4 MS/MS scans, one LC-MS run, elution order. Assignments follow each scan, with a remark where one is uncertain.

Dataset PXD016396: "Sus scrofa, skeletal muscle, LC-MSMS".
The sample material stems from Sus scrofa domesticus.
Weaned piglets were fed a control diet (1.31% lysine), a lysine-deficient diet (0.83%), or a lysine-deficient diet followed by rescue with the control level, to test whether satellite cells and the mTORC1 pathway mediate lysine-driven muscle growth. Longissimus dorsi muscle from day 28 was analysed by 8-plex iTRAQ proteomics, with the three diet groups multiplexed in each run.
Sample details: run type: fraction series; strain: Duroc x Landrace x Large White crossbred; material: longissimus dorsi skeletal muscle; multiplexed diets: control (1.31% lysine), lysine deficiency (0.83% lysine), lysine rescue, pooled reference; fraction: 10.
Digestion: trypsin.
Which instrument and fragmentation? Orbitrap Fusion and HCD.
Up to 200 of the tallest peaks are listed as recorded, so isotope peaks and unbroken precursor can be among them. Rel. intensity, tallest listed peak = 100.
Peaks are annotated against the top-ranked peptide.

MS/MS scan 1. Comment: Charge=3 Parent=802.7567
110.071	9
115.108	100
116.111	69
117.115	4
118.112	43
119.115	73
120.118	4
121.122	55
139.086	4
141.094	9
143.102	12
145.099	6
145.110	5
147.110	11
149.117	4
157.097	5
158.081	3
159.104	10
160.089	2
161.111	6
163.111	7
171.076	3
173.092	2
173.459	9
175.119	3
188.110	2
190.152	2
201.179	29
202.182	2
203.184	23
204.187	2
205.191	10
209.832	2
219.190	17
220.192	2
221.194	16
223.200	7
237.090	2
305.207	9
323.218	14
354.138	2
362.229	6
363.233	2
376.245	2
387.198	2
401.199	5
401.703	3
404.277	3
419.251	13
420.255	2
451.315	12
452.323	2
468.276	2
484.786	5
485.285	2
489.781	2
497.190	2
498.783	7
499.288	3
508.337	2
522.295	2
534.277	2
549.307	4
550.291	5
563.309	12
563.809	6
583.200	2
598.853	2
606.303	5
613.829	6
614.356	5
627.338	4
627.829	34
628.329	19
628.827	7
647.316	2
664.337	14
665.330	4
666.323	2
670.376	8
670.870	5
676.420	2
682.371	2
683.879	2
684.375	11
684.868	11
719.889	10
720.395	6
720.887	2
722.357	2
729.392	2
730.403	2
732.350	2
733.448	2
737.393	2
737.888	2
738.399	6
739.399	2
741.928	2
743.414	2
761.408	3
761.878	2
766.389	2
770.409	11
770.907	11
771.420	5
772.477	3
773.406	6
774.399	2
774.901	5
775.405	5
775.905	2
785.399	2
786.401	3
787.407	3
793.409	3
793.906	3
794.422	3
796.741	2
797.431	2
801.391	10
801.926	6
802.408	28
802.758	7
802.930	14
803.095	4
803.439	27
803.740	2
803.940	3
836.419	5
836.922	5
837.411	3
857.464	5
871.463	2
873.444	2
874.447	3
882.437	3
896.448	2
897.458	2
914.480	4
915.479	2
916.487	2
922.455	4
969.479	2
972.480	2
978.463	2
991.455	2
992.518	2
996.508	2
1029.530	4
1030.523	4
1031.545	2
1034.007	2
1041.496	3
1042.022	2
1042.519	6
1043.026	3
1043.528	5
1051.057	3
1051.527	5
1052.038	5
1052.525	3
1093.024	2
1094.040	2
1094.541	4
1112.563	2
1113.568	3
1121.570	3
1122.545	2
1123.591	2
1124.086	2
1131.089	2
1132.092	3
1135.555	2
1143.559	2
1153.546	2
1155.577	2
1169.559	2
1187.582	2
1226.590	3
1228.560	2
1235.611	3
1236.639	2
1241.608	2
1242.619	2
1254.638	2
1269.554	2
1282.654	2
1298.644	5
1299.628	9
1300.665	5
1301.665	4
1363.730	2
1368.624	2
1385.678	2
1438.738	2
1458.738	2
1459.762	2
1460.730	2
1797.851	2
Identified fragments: none
What it could be: unassigned

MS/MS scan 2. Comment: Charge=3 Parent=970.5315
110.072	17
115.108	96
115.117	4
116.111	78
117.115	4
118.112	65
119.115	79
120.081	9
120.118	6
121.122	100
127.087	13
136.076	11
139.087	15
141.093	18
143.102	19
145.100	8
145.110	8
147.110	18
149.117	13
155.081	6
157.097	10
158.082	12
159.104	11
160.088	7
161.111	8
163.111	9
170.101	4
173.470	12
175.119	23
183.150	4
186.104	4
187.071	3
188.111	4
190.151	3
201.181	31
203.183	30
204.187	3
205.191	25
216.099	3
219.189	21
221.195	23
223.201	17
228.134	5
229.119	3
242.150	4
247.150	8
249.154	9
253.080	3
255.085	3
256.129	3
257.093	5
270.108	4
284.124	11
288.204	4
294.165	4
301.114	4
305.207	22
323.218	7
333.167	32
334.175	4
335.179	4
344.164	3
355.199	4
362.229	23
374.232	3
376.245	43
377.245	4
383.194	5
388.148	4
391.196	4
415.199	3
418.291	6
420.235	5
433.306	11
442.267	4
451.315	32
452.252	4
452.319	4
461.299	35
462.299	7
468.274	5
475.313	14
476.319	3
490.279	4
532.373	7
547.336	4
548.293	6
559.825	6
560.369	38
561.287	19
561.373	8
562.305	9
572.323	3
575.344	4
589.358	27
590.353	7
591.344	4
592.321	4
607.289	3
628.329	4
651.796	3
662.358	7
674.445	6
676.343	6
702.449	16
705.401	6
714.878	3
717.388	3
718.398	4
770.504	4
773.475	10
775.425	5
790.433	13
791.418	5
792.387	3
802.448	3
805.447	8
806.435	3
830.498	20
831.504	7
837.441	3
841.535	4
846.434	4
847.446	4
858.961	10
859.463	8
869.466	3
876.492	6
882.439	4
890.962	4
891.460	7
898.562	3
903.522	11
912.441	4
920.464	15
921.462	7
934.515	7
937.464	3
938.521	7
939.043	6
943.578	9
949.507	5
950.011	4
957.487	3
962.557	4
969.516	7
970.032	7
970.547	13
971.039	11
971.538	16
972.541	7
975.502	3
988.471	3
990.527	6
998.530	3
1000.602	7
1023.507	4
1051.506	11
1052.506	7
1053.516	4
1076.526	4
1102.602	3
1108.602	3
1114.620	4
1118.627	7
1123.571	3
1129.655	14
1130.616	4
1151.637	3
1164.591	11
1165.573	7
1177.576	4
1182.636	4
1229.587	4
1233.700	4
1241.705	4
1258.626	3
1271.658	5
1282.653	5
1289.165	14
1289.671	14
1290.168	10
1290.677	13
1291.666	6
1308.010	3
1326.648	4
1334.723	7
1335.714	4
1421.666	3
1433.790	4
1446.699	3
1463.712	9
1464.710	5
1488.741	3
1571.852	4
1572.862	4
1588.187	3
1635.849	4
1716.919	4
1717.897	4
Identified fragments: 175.119: y1, 869.466: y4, 998.530: y5, 1182.636: y7, 890.962: y13 2+, 376.245: b1, 475.313: b2, 589.358: b3, 702.449: b4, 773.475: b5, 830.498: b6, 943.578: b7, 1000.602: b8, 1129.655: b9, 705.401: y3-NH3, 934.515: y5-CH4SO, 882.439: y13-NH3 2+, 1258.626: y21-H2O 2+, 572.323: b3-NH3, 674.445: a4, 115.108: tag reporter, 115.117: tag reporter, 116.111: tag reporter, 117.115: tag reporter, 118.112: tag reporter, 119.115: tag reporter, 120.118: tag reporter, 121.122: tag reporter, 377.245: b1 13C, 476.319: b2 13C, 831.504: b6 13C, 891.460: y13 2+ 13C
What it could be: {"[iTRAQ8plex]-AVNIAGIGEPGEVTDAIEM[Oxidation]K[iTRAQ8plex]DR": "more likely than not"}

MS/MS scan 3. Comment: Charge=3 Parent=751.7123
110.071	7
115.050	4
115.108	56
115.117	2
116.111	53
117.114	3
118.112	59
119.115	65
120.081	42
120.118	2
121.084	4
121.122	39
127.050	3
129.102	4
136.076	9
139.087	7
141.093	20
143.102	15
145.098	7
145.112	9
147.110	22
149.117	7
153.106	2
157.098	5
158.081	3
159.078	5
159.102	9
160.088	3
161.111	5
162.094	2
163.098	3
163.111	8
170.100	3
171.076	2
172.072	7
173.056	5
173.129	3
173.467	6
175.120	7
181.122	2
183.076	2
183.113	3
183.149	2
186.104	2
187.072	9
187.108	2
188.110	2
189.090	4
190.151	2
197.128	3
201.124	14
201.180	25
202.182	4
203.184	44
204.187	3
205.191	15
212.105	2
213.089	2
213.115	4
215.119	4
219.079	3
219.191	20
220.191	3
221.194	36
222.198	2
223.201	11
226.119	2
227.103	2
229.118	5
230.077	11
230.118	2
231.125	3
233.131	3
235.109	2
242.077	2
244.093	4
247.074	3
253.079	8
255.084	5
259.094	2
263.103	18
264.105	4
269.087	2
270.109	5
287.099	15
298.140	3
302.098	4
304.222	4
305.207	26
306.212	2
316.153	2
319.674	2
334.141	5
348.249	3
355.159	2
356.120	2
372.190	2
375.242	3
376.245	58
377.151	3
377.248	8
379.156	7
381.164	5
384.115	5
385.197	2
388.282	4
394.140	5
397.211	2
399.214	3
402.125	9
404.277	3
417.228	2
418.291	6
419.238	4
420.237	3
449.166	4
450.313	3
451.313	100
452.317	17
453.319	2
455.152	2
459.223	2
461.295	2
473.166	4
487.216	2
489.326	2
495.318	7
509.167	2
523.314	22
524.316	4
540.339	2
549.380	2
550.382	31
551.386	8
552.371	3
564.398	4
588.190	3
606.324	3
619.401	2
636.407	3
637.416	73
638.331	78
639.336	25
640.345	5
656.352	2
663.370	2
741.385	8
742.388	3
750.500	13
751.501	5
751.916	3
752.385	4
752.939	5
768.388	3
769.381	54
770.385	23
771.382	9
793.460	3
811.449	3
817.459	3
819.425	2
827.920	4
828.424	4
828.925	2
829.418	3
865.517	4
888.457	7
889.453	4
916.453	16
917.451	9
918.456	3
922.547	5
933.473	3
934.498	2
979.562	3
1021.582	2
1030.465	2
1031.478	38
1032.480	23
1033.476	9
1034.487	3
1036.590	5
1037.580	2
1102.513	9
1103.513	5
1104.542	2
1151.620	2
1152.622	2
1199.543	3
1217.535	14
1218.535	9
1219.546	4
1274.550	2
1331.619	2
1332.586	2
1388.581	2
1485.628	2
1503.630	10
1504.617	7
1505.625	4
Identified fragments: none
What it could be: no peptide assigned

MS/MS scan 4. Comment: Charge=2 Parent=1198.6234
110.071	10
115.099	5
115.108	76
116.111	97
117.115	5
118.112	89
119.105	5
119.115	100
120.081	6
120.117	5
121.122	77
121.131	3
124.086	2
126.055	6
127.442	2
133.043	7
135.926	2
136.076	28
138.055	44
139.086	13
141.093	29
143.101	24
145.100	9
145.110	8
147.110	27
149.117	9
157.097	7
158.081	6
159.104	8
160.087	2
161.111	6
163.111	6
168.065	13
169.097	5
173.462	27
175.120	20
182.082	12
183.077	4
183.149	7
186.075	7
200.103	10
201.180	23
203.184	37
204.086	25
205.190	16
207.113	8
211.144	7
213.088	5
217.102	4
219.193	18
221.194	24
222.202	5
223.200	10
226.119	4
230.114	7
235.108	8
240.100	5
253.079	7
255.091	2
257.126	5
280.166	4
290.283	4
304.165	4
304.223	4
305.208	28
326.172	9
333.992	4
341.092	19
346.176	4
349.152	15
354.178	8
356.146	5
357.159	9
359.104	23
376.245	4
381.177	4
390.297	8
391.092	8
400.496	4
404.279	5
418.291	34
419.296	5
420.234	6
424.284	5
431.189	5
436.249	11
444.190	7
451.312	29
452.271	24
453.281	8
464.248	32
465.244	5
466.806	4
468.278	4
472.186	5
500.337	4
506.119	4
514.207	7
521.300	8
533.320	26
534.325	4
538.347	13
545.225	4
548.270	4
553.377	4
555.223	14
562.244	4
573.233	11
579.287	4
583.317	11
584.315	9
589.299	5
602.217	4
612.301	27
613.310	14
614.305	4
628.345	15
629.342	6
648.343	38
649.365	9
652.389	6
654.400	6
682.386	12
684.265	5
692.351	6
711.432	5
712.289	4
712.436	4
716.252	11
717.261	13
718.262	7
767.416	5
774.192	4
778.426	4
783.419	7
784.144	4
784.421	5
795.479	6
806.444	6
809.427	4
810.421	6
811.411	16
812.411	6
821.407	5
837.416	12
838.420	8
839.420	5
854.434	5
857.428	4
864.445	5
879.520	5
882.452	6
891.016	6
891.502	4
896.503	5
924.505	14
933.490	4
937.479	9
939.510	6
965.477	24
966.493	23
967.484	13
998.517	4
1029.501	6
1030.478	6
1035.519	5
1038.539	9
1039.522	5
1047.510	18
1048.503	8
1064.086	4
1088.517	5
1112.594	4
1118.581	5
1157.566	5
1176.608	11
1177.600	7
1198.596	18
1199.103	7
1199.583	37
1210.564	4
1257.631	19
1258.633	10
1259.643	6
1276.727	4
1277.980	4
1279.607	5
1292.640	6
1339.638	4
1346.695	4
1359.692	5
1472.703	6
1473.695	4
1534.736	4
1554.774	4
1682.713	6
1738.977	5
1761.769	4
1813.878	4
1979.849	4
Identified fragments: 175.120: y1, 464.248: y4, 692.351: y6, 821.407: y7, 1047.510: y9, 1257.631: y11, 1472.703: y13, 418.291: b1, 533.320: b2, 648.343: b3, 811.411: b4, 924.505: b5, 1038.539: b6, 346.176: y3-NH3, 562.244: y5-NH3, 1029.501: y9-H2O, 1030.478: y9-NH3, 390.297: a1, 783.419: a4, 896.503: a5, 356.146: int. PEE, 136.076: imm. Y, 115.108: tag reporter, 116.111: tag reporter, 117.115: tag reporter, 118.112: tag reporter, 119.105: tag reporter, 119.115: tag reporter, 120.117: tag reporter, 121.122: tag reporter, 419.296: b1 13C, 534.325: b2 13C, 784.421: a4 13C, 812.411: b4 13C, 1258.633: y11 13C, 1259.643: y11 13C2, 1473.695: y13 13C
What it could be: {"[iTRAQ8plex]-LDDYLNTPLPEEIDTSTR": "highly likely"}
Modifications: an iTRAQ 8-plex tag on the N-terminus